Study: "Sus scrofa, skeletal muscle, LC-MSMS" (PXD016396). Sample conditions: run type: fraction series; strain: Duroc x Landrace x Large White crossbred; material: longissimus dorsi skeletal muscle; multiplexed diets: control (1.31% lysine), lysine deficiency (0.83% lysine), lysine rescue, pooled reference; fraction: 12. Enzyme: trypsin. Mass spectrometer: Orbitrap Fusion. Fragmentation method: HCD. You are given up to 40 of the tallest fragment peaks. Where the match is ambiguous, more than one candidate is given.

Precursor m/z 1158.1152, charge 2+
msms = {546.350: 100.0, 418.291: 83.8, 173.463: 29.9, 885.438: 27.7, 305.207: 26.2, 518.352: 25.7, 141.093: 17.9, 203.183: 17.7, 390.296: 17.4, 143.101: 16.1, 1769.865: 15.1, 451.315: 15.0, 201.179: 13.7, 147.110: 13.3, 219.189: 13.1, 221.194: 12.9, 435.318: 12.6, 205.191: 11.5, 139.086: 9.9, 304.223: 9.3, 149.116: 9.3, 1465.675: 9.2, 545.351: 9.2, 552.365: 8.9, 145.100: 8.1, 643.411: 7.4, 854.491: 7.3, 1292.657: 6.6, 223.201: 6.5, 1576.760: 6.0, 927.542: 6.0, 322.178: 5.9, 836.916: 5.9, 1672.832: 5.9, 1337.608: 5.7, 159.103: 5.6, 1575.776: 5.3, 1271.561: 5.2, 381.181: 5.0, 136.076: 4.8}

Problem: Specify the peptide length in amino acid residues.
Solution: Its length is 16 residues.

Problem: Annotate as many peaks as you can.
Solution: y1+ +K(itraq8) at 451.315, y2+ +T at 552.365, y5+ +SSQ at 854.491, y9+ at 1292.657, y12+ +GPE at 1575.776, y13+ +P at 1672.832, y13++ at 836.916, y14+ +P at 1769.865, y14++ at 885.438, b1+ +(itraq8)-L at 418.291, b2+ +Q at 546.350, b3+ +P at 643.411, a1+ at 390.296, a2+ at 518.352, Y immonium at 136.076

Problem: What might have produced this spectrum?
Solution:
- (itraq8)-LQPPGPETSSYSSQTK(itraq8): 0.99

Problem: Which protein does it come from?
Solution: Myotilin (MYOT, A0A8D1LJR6), residues 158 to 173; the same sequence is also encoded elsewhere (other genes: 3).

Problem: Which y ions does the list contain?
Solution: y1, y2, y5, y9, y12, y13 and y14.

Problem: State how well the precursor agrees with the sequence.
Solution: The theoretical value, m/z 1158.1206, yields a relative error of -4.6 ppm.

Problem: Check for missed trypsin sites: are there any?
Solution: Zero missed sites.